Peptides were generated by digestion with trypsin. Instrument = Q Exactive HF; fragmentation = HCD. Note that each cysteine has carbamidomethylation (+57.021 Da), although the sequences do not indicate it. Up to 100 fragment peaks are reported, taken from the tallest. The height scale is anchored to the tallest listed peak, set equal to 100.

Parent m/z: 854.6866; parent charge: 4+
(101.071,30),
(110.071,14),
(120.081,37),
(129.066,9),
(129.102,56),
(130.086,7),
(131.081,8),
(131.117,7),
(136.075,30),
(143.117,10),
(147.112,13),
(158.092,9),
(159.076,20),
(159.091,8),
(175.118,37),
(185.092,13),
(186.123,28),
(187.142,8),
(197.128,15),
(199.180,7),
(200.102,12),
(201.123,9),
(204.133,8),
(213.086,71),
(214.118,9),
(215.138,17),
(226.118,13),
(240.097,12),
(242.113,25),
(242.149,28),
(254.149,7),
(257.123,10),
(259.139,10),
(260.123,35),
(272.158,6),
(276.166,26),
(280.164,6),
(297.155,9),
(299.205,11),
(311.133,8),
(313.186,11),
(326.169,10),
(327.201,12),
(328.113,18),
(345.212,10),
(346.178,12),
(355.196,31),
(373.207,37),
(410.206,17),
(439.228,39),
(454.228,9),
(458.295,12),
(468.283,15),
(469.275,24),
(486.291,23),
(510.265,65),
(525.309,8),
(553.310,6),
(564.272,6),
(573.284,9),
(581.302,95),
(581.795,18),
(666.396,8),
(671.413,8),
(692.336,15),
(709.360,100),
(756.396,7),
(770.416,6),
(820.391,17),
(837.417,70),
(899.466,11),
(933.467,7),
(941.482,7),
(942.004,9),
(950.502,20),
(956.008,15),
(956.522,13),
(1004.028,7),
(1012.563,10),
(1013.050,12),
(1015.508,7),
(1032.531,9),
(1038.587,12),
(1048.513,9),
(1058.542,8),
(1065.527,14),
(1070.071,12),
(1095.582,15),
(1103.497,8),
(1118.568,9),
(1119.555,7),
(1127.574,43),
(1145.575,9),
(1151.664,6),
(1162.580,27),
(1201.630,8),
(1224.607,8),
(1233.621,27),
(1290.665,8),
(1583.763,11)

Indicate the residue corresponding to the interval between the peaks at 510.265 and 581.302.
The peaks are 71.037 apart, matching alanine (A) with residue mass 71.037.

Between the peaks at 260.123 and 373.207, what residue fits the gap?
Subtraction gives 113.084, which matches the residue mass of leucine or isoleucine (L/I) (113.084).

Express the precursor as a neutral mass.
Neutral mass: 3414.717 Da; formula: (m/z − 1.00728) × 4.

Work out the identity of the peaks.
101.071 imm(Q); 110.071 imm(H); 120.081 imm(F); 129.066 GA internal; 131.081 a2; 136.075 imm(Y); 158.092 y1-NH3; 159.076 b2; 175.118 y1; 185.092 DP-CO internal; 186.123 GK internal; 187.142 TL-CO internal; 197.128 TL-H2O internal; 200.102 QA internal; 213.086 DP internal; 215.138 TL internal; 226.118 PQ internal; 242.113 b3-H2O; 242.149 LQ internal; 254.149 GTL-H2O internal; 257.123 QQ internal; 259.139 y2-NH3; 260.123 b3; 272.158 GTL internal; 276.166 y2; 297.155 PQA internal; 299.205 IGK internal; 326.169 PDL internal; 327.201 b7-H2O++; 328.113 DDP internal; 345.212 a4; 346.178 y6-H2O++; 355.196 b4-H2O; 373.207 b4; 410.206 y7-H2O++; 439.228 y3; 454.228 PDLQ internal; 458.295 a5; 468.283 b5-H2O; 486.291 b5; 510.265 y4; 564.272 y5-NH3; 573.284 y10-NH3++; 581.302 y5; 581.795 y10++; 692.336 y6-NH3; 709.360 y6; 820.391 y7-NH3; 837.417 y7; 899.466 b18++; 933.467 y8-NH3; 950.502 y8; 956.008 b19++; 1004.028 b20-NH3++; 1038.587 b11; 1065.527 y9; 1070.071 b21++; 1118.568 b22-H2O++; 1127.574 b22++; 1151.664 b12; 1162.580 y10; 1224.607 b24-H2O++; 1233.621 b24++

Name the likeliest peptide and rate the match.
TGTLIGKPQAAIFGAHSM(+15.99)LLDDPDLQQAAYTR
Confidence: 99%

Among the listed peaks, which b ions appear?
b2, b3, b4, b5, b11, b12, b18, b19, b21, b22 and b24.

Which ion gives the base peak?
m/z: 709.360 | Ion: y6 | Description: the last 6 residues (QAAYTR), charge 1+

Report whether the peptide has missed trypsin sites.
None were missed.

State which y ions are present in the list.
y1, y2, y3, y4, y5, y6, y7, y8, y9 and y10.